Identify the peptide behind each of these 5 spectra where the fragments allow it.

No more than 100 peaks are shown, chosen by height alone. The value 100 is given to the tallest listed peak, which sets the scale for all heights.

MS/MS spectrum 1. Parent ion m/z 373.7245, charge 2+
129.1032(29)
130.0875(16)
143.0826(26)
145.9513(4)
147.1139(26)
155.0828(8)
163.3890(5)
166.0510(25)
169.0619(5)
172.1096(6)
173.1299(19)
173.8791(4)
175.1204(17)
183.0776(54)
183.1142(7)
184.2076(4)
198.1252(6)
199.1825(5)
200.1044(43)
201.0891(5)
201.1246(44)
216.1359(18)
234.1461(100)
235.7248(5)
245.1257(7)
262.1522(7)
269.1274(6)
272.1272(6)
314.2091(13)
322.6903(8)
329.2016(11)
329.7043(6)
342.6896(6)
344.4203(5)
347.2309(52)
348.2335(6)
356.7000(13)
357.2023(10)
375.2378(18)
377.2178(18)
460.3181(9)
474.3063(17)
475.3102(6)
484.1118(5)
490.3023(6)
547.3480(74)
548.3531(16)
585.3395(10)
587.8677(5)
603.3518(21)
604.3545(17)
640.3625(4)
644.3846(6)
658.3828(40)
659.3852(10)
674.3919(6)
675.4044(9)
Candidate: AQSIISK 98%
Peaks accounted for: 129.1032 -> y1-H2O+ | 130.0875 -> y1-NH3+ | 147.1139 -> y1+ | 172.1096 -> a2+ | 173.1299 -> internal-SI-CO | 183.0776 -> b2-NH3+ | 183.1142 -> internal-SI-H2O | 200.1044 -> b2+ | 201.1246 -> internal-SI | 216.1359 -> y2-H2O+ | 234.1461 -> y2+ | 269.1274 -> b3-H2O+ | 314.2091 -> internal-SII | 329.2016 -> y6-H2O++ | 329.7043 -> y6-H2O++ isotope | 347.2309 -> y3+ | 348.2335 -> y3+ isotope | 460.3181 -> y4+ | 547.3480 -> y5+ | 548.3531 -> y5+ isotope | 658.3828 -> y6-NH3+ | 659.3852 -> y6-NH3+ isotope | 675.4044 -> y6+

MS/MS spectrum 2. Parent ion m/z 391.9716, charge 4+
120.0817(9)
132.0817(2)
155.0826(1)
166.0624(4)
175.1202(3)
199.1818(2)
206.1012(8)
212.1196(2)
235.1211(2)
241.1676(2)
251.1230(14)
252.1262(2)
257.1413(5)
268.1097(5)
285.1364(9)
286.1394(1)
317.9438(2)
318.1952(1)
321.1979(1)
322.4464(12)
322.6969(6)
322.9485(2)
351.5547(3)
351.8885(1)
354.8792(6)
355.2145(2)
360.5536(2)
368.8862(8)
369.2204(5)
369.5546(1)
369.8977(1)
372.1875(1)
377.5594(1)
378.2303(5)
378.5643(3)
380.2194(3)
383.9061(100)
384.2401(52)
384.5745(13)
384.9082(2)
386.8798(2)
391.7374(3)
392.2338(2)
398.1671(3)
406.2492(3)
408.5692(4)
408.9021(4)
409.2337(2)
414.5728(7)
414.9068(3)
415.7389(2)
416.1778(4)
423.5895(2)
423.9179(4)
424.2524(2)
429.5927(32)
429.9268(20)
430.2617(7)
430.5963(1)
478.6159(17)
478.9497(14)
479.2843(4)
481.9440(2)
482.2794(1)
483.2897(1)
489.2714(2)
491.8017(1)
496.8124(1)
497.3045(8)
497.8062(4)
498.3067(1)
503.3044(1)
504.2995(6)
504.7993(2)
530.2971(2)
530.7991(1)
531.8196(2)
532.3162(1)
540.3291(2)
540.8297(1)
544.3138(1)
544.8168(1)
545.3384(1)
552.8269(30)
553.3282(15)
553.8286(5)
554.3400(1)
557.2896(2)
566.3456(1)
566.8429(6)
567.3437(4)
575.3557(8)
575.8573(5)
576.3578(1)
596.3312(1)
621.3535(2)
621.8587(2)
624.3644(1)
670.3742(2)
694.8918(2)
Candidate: unknown

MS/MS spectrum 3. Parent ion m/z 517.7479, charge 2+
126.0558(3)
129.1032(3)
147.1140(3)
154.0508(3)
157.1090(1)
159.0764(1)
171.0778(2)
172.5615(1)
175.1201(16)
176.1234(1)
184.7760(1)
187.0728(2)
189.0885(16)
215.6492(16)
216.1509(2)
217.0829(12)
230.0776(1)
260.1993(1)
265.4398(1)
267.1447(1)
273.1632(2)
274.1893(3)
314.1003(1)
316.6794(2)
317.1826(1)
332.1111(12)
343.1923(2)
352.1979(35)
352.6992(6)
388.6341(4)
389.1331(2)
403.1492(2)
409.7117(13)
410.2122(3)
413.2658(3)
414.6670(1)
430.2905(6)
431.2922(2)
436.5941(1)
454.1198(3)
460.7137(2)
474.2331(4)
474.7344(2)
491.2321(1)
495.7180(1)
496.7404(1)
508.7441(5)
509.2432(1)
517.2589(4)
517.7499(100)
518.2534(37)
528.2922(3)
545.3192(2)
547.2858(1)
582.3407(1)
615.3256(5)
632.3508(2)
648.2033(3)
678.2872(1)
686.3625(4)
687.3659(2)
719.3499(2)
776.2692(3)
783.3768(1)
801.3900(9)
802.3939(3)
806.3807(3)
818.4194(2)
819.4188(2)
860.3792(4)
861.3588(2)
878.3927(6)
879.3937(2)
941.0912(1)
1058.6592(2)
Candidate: SEDASDVRR 98%
Peaks accounted for: 157.1090 -> y1-H2O+ | 159.0764 -> internal-AS | 175.1201 -> y1+ | 176.1234 -> y1+ isotope | 187.0728 -> internal-DA | 189.0885 -> a2+ | 217.0829 -> b2+ | 273.1632 -> y4++ | 314.1003 -> b3-H2O+ | 316.6794 -> y5++ | 317.1826 -> y5++ isotope | 332.1111 -> b3+ | 343.1923 -> y6-H2O++ | 352.1979 -> y6++ | 352.6992 -> y6++ isotope | 389.1331 -> internal-DASD | 403.1492 -> b4+ | 409.7117 -> y7++ | 410.2122 -> y7++ isotope | 413.2658 -> y3-NH3+ | 430.2905 -> y3+ | 431.2922 -> y3+ isotope | 474.2331 -> y8++ | 474.7344 -> y8++ isotope | 508.7441 -> precursor-H2O++ | 509.2432 -> precursor-H2O++ isotope | 517.7499 -> precursor++ | 518.2534 -> precursor++ isotope | 528.2922 -> y4-NH3+ | 545.3192 -> y4+ | 615.3256 -> y5-NH3+ | 632.3508 -> y5+ | 686.3625 -> y6-NH3+ | 687.3659 -> y6-NH3+ isotope | 801.3900 -> y7-NH3+ | 802.3939 -> y7-NH3+ isotope | 818.4194 -> y7+ | 819.4188 -> y7+ isotope | 860.3792 -> b8+

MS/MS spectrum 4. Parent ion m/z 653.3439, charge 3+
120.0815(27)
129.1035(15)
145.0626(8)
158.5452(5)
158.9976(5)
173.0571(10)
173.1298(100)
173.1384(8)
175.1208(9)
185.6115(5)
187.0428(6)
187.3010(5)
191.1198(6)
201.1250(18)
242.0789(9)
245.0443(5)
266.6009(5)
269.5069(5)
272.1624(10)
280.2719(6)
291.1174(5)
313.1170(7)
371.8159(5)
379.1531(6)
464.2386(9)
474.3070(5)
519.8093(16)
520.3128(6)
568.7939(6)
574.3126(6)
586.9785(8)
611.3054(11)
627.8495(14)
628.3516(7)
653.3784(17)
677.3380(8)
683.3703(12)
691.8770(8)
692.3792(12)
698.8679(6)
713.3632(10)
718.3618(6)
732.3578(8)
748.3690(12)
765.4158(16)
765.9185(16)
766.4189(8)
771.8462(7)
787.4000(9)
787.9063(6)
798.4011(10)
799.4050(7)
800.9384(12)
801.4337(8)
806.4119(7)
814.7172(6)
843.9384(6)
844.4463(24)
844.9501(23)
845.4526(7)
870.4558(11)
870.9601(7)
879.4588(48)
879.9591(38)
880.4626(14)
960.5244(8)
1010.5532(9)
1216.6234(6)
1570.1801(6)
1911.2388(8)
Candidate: no confident match

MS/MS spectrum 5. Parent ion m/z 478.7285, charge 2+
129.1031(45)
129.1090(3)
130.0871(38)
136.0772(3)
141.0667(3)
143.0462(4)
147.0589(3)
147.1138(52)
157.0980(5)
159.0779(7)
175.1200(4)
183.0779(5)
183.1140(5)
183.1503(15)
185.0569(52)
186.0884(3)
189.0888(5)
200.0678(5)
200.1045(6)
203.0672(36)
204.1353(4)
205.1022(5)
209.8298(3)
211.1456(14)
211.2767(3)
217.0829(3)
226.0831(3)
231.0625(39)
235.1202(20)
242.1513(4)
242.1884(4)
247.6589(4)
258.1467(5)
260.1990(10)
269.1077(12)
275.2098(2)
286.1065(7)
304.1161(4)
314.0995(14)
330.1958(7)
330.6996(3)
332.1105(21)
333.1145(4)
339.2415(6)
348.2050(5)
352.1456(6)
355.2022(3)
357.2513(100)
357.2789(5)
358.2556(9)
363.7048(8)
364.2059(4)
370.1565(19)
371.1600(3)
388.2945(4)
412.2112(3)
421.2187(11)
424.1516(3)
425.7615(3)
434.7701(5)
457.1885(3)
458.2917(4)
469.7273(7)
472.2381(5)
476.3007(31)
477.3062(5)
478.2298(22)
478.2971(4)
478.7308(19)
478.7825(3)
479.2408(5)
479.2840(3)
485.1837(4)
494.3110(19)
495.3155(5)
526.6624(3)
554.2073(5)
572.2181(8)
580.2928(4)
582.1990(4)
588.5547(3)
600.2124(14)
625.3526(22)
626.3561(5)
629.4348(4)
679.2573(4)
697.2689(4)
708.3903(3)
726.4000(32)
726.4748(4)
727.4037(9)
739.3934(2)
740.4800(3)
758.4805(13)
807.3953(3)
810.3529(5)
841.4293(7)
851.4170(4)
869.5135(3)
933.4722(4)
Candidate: not identified

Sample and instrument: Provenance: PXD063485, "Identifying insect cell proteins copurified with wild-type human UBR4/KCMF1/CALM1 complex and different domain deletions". Sample origin: Trichoplusia ni. The proteins underwent trypsin digestion. Acquisition details: instrument Orbitrap Exploris 480, fragmentation HCD.